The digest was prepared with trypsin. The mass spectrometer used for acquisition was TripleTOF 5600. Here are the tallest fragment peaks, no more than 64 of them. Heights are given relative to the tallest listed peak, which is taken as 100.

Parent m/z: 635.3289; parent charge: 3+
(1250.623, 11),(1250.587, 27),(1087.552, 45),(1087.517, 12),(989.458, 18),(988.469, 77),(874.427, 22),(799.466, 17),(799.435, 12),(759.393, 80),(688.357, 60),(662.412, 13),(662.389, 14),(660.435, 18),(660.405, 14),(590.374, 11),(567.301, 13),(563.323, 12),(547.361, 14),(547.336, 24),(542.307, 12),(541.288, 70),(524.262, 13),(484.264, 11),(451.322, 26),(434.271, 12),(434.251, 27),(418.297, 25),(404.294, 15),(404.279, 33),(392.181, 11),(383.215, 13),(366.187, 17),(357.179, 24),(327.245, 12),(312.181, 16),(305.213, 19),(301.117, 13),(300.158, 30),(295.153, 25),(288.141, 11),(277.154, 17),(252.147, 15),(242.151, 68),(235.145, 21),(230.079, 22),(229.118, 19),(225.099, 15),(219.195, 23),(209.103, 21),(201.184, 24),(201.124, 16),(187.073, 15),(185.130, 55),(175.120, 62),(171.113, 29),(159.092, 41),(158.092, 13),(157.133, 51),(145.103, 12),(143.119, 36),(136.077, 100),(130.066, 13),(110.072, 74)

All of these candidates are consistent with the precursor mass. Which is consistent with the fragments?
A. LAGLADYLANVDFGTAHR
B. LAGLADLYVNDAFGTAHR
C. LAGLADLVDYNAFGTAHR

Pick B, LAGLADLYVNDAFGTAHR. b and y ions matched to peaks: 9 for A, 13 for B and 10 for C.

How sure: 0.99
Explained peaks: y1 at 175.120; y2 at 312.181; y3 at 383.215; y4 at 484.264; y6 at 688.357; y7 at 759.393; y8 at 874.427; y9 at 988.469; y10 at 1087.517; y11 at 1250.587; b2 at 185.130; b3 at 242.151; b6 at 541.288; y1-NH3 at 158.092; y2-NH3 at 295.153; y3-NH3 at 366.187; y5-NH3 at 524.262; b8-H2O at 799.435; a2 at 157.133; int GL-CO at 143.119; int GL at 171.113; int AD at 187.073; int DL-CO at 201.124; int AH at 209.103; int DL at 229.118; int ND at 230.079; int LY at 277.154; int LAD at 300.158; int NDA at 301.117; int GLAD at 357.179; int DLY at 392.181; Imm-H at 110.072; Imm-Y at 136.077